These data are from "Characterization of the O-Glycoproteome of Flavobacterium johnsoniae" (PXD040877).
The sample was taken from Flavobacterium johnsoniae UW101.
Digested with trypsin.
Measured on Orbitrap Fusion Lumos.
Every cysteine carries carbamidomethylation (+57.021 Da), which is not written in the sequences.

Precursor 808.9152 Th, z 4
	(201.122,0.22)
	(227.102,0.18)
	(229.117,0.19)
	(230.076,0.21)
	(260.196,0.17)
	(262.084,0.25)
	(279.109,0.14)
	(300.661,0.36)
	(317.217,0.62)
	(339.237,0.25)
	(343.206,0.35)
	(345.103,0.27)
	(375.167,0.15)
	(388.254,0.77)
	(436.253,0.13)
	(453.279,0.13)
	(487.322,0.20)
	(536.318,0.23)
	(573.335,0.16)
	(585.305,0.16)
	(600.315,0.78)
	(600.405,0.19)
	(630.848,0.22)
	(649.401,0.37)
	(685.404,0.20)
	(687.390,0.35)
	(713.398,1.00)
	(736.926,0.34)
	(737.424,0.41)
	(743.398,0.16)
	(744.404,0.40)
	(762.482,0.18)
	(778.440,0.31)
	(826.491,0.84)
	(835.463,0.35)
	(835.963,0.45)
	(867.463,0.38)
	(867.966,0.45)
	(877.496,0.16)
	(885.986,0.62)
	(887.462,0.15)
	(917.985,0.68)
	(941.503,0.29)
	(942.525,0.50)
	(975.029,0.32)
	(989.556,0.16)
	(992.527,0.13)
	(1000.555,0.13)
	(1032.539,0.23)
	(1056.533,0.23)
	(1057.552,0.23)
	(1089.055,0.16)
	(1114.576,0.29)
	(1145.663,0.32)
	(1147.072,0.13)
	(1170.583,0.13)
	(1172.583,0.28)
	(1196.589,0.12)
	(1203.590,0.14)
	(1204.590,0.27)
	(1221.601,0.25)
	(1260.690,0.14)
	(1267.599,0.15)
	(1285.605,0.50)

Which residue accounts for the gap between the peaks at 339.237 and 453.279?
Spacing 114.042 -> asparagine (N), residue mass 114.043.

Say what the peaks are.
- y2, 260.196
- y3, 317.217
- y4, 388.254
- y5, 487.322
- y6, 600.405
- y9, 989.556
- y10, 1145.663
- y10++, 573.335
- y11, 1260.690
- y11++, 630.848
- y12++, 687.390
- y13++, 736.926
- y15++, 867.463
- y16++, 917.985
- y20++, 1089.055
- b3, 339.237
- b4, 453.279
- b5, 600.315
- b5++, 300.661
- b6, 713.398
- b8, 941.503
- b9, 1056.533
- b11, 1170.583
- b12, 1285.605
- y15-CH4SO++, 835.463
- y16-CH4SO++, 885.986
- b4-NH3, 436.253
- b5-CH4SO, 536.318
- b6-CH4SO, 649.401
- b7-CH4SO, 762.482
- b12-CH4SO, 1221.601
- b12-H2O, 1267.599
- a6, 685.404
- internal LD-CO, 201.122
- internal PE, 227.102
- internal LD, 229.117
- internal DGG, 230.076
- internal NM(+15.99), 262.084
- internal DDGG, 345.103
- internal LNM(+15.99), 375.167
- internal PLNM(+15.99)I, 585.305
- y13++ isotope, 737.424
- y15-CH4SO++ isotope, 835.963
- y15++ isotope, 867.966

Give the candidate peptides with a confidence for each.
KPLNM(+15.99)ILDDGGDLTNM(+15.99)VIDRYPELVAGIK, firm, 99%